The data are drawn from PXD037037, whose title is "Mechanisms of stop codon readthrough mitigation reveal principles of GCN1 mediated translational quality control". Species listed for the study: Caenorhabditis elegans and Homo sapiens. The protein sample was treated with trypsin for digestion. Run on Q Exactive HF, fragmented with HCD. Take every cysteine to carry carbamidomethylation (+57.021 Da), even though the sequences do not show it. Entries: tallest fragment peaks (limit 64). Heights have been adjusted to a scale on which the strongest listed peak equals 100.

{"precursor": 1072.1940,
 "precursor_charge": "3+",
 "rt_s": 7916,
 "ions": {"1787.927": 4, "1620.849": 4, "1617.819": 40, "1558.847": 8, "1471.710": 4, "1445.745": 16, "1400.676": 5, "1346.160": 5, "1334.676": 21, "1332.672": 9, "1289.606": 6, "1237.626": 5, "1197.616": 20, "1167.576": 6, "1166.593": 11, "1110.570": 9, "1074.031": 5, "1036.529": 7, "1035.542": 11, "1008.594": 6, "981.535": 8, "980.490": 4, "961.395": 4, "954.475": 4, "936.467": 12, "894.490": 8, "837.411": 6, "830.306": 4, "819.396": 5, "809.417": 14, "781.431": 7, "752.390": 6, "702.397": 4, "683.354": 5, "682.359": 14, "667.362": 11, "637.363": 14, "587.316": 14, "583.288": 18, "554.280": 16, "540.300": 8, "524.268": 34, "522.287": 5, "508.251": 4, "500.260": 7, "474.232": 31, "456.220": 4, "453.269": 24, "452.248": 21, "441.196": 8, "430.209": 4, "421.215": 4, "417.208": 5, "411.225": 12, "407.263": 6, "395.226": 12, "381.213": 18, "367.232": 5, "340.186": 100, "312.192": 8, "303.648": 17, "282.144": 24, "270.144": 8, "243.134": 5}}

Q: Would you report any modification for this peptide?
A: Yes, the following: acetylation on the N-terminus.

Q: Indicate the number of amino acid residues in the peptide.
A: Length: 30 residues.

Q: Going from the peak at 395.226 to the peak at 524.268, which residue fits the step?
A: It works out to 129.042, which fits glutamate (E) (residue mass 129.043).

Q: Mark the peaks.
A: 381.21 = y3 +YAK | 452.25 = y4 +A | 583.29 = y5 +M | 682.36 = y6 +V | 781.43 = y7 +V | 981.54 = y9 +SL | 1110.57 = y10 +E | 1197.62 = y11 +S | 1334.68 = y12 +H | 1617.82 = y15 +PSV | 809.42 = y15(2+) | 1787.93 = y17 +GL | 1289.61 = y24(2+) | 1346.16 = y25(2+) +L | 282.14 = b3 +[Acetyl]-AAP | 395.23 = b4 +L | 524.27 = b5 +E | 637.36 = b6 +L | 1035.54 = y20-H2O(2+) | 367.23 = a4 | 243.13 = internal LE | 340.19 = internal PLE | 411.23 = internal APLE | 421.22 = internal PSVH | 453.27 = internal PLEL | 508.25 = internal PSVHS | 540.30 = internal PLELS

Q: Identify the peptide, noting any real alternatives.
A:
1. [Acetyl]-AAPLELSCWGGGWGLPSVHSESLVVMAYAK	0.99

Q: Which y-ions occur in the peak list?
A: y3, y4, y5, y6, y7, y9, y10, y11, y12, y15, y17, y24 and y25.

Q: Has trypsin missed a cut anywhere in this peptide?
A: None present.